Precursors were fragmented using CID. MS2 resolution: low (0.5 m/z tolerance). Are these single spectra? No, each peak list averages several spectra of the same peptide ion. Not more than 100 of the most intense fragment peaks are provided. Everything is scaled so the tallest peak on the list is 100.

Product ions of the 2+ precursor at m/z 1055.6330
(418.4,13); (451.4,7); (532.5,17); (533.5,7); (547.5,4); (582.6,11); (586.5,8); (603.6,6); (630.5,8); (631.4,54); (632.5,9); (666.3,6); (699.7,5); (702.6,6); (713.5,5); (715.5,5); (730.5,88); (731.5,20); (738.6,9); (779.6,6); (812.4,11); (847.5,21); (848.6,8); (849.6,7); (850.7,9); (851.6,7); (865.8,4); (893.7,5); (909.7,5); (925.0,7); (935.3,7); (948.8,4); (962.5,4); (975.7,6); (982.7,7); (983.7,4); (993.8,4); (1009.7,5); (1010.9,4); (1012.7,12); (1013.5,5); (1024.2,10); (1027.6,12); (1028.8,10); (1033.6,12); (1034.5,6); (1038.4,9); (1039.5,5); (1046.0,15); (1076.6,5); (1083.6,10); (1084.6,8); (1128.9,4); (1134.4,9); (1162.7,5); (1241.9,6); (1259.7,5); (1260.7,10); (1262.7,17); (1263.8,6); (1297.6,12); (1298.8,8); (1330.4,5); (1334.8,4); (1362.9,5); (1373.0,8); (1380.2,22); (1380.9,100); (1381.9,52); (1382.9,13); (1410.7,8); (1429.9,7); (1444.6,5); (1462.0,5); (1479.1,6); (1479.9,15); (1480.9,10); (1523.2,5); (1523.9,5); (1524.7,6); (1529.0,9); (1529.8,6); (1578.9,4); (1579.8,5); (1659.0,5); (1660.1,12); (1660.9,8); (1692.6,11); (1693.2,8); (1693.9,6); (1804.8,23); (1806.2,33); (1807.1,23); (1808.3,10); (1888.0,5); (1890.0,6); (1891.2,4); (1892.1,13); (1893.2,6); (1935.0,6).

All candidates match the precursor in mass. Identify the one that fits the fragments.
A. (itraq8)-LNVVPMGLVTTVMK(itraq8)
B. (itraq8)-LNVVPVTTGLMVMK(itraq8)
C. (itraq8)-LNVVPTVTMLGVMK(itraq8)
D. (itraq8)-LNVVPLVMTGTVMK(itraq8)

C, (itraq8)-LNVVPTVTMLGVMK(itraq8). Matched b and y ion counts: 16 for A, 20 for B, 22 for C and 15 for D.

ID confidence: secure, 99%
Assignments: {"451.4": "y1", "582.6": "y2", "738.6": "y4", "982.7": "y6", "1083.6": "y7", "1380.9": "y10", "1479.9": "y11", "1578.9": "y12", "1693.2": "y13", "847.5": "y13++", "418.4": "b1", "532.5": "b2", "631.4": "b3", "730.5": "b4", "1027.6": "b7", "1128.9": "b8", "1259.7": "b9", "1373.0": "b10", "1429.9": "b11", "1529.0": "b12", "1660.1": "b13", "1362.9": "y10-H2O", "1462.0": "y11-H2O", "713.5": "b4-NH3", "1009.7": "b7-H2O", "1241.9": "b9-H2O", "603.6": "a3", "702.6": "a4", "533.5": "b2 isotope", "632.5": "b3 isotope", "731.5": "b4 isotope", "983.7": "y6 isotope", "1084.6": "y7 isotope", "1381.9": "y10 isotope", "1480.9": "y11 isotope", "1529.8": "b12 isotope", "1579.8": "y12 isotope", "1660.9": "b13 isotope"}